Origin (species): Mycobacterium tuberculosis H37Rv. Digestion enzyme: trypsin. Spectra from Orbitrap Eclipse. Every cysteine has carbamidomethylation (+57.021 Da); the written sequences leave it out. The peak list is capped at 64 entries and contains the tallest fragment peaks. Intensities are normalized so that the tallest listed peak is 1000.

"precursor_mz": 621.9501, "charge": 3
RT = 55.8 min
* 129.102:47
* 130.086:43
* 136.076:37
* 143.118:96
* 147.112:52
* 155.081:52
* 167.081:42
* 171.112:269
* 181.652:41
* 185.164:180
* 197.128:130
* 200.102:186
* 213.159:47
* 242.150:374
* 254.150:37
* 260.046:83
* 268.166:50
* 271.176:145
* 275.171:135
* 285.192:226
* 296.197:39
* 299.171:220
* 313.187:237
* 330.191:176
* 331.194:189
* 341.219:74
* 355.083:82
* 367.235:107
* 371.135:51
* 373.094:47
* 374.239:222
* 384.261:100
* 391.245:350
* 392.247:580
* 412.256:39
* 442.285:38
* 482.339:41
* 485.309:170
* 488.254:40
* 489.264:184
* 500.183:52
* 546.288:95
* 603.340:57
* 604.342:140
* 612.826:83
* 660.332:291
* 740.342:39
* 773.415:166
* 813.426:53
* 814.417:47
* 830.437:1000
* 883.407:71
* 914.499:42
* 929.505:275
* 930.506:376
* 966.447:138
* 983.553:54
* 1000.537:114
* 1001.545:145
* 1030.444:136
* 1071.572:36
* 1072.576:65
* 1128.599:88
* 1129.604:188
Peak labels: 830.437 y9, 660.332 y7, 374.239 y4, 299.171 internal-AGLG, 773.415 y8, 275.171 y3, 147.112 y1, 129.102 y1-18, 130.086 y1-17, 136.076 imm. Y
Candidate peptides:
1. (ac)-M(ox)CYEAHIAGLGDNVAGK (high)
Modifications: acetylation on the N-terminus and oxidation on M1; Chemical formula: C78H122N22O27S2; Calculated mass: 1862.8291 Da; Bond coverage: 6 of 16; Protein: Conserved protein (Rv1769, O06802); Location: 205-221; Taxon: Mycobacterium tuberculosis; Observed mass: 1862.828 Da
Likely co-fragmented peptide: IGAAVGINGDVGAK/2 at m/z 621.35, with 171.112 b2, 242.150 b3, 313.187 b4, 412.256 b5, 489.264 y5, 546.288 y6, 929.505 y10, 1000.537 y11, 1128.599 y13